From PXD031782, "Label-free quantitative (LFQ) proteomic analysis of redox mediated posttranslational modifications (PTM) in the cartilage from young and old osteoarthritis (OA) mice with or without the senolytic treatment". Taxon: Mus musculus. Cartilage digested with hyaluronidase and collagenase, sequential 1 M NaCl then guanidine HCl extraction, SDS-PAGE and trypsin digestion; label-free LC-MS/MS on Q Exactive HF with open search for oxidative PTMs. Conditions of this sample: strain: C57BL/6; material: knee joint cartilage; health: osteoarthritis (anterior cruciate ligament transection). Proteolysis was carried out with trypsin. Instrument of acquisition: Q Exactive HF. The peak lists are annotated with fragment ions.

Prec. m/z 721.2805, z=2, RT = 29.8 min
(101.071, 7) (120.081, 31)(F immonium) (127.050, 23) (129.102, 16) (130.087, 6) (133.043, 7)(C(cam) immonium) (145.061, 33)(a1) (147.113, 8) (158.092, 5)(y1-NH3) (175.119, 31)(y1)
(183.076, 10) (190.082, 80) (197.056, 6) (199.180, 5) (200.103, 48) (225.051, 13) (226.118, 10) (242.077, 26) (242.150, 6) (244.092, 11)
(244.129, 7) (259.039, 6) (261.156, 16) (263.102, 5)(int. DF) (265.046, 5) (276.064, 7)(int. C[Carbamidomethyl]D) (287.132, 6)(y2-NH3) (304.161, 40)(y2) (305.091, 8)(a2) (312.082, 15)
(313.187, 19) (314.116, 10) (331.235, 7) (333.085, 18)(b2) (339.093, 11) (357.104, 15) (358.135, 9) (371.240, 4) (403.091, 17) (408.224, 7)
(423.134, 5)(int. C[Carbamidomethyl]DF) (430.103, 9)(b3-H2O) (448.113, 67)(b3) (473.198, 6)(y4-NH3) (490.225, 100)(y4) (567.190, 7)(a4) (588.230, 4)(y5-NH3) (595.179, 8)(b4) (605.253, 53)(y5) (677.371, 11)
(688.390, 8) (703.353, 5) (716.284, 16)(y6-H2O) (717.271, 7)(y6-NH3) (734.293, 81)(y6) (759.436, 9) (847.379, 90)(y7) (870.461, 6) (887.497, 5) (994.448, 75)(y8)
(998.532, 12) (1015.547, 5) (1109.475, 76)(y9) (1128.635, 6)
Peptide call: [Carbamidomethyl]-DC[Carbamidomethyl]DFLEDGEER [90%]
Mods: carbamidomethylation on the N-terminus and carbamidomethylation on C2 | Chemical formula: C57H84N16O26S | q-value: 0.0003 | Organism: Mus musculus | Measured neutral mass: 1440.546 Da